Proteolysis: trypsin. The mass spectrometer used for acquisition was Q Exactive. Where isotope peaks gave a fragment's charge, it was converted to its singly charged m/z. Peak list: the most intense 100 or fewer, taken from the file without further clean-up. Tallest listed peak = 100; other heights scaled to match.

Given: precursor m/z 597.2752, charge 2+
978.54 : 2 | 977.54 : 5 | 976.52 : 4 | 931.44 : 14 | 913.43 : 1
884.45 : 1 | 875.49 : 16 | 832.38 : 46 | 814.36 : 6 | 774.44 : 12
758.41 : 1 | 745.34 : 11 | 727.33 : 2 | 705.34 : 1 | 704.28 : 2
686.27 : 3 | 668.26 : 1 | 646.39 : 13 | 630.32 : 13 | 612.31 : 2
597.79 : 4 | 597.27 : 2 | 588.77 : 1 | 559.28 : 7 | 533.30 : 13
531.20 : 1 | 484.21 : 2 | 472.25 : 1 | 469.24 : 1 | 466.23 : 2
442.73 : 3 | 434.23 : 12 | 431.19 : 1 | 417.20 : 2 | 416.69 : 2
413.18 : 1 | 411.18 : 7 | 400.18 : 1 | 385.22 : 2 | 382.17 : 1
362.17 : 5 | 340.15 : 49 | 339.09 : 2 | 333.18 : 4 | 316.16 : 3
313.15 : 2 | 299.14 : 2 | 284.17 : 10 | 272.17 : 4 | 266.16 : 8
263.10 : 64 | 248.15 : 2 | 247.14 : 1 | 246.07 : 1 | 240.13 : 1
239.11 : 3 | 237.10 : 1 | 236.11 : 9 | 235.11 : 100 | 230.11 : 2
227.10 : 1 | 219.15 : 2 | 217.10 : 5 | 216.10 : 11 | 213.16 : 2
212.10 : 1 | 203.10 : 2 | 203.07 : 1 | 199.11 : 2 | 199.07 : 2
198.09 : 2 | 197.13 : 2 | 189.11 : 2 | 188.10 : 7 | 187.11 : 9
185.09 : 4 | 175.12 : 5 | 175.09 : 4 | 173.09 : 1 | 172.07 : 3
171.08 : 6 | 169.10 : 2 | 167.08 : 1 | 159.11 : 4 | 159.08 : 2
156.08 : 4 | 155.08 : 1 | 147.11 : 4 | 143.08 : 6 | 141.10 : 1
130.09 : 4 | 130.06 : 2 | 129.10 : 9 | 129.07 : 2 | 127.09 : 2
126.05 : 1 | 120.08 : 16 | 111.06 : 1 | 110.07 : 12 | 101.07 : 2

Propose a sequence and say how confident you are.
DFVSDASSTHK 99%

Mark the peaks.
235.11 is a(2)+, 263.10 is b(2)+, 832.38 is y(8)+, 120.08 is immonium F, 931.44 is y(9)+, 630.32 is y(6)+, 110.07 is immonium H, 745.34 is y(7)+, 284.17 is y(2)+, 236.11 is a(2)+ isotope, 187.11 is internal-VS, 129.10 is y(1)-H2O+, 266.16 is y(2)-H2O+, 559.28 is y(5)+, 814.36 is y(8)-H2O+, 362.17 is b(3)+, 159.11 is internal-VS-CO, 147.11 is y(1)+, 130.09 is y(1)-NH3+, 239.11 is internal-TH, 597.27 is p++, 169.10 is internal-VS-H2O, 385.22 is y(3)+, 219.15 is internal-FV-CO, 416.69 is y(8)++, 466.23 is y(9)++, 159.08 is internal-AS, 612.31 is y(6)-H2O+, 727.33 is y(7)-H2O+, 203.07 is internal-SD, 431.19 is b(4)-H2O+, 472.25 is y(4)+, 413.18 is internal-SSTH, 247.14 is internal-FV, 913.43 is y(9)-H2O+

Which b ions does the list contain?
b2 and b3.

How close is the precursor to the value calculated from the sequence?
The m/z should be 597.2753 in theory, so the error is -0.2 ppm.